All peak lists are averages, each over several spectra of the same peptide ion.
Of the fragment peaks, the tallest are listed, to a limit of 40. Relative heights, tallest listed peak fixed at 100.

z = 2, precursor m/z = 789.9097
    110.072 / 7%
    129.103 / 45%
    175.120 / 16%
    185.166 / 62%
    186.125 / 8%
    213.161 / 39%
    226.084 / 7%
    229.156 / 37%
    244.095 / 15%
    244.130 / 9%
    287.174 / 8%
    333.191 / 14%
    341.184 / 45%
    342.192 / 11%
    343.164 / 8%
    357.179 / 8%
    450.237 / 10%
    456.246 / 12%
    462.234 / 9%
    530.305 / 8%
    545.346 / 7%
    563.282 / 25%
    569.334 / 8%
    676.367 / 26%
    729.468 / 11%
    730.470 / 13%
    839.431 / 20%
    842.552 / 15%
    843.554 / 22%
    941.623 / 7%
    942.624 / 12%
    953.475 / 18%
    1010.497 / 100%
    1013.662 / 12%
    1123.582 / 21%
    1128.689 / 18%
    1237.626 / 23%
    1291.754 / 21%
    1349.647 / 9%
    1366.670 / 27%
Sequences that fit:
  LVENLGNYLTESAR 99%
Elemental formula: C68H111N19O24
Calculated monoisotopic mass: 1577.8049 Da
Explained intensity: 59%
Residues the ladder does not order: L1-V2, S12-A13
Fragment matches:
175.120	y1
333.191	y3
462.234	y4
563.282	y5
676.367	y6
839.431	y7
953.475	y8
1010.497	y9
1123.582	y10
1237.626	y11
1366.670	y12
213.161	b2
456.246	b4
569.334	b5
1349.647	y12-NH3
185.166	a2
226.084	int. EN-H2O
244.095	int. EN
343.164	int. VEN
357.179	int. ENL

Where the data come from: Species of origin: Escherichia coli. The data were collected using HCD fragmentation.